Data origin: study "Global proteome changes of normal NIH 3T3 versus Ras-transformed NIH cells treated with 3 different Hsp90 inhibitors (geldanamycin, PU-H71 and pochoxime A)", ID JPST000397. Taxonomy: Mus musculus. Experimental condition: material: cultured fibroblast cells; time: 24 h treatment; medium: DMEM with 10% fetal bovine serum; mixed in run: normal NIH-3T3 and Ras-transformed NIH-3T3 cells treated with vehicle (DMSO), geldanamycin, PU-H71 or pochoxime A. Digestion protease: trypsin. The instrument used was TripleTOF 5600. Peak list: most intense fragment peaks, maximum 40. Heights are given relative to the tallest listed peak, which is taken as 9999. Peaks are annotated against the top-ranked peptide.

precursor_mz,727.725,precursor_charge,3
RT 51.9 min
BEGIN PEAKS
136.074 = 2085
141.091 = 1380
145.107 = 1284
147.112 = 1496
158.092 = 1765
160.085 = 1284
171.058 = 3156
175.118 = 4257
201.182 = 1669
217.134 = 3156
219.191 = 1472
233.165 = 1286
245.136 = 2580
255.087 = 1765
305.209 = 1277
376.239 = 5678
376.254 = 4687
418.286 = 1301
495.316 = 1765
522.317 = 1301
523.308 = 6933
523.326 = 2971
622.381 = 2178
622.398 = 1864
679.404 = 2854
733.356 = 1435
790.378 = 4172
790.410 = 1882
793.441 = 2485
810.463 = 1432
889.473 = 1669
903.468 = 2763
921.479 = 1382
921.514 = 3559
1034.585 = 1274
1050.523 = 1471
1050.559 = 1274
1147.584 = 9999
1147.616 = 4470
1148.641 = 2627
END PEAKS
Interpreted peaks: 175.12 y(1) +R, 733.36 y(5), 790.38 y(6) +G, 903.47 y(7) +I, 1050.52 y(8) +F, 1147.58 y(9) +P, 376.25 b(1) +[+304.2054]-A, 523.33 b(2) +F, 622.38 b(3) +V, 679.40 b(4) +G, 793.44 b(5) +N, 921.51 b(6) +Q, 1034.59 b(7) +L, 158.09 y(1)-NH3, 495.32 a(2), 136.07 Y immonium, 305.21 tag ion
Candidate peptides:
1. [+304.2054]-AFVGNQLPFIGFTYFR	high
PTMs: an iTRAQ 8-plex tag on the N-terminus | Calculated monoisotopic mass: 2180.1726 Da | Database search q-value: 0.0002 | Stretches of unproven order: F12-F15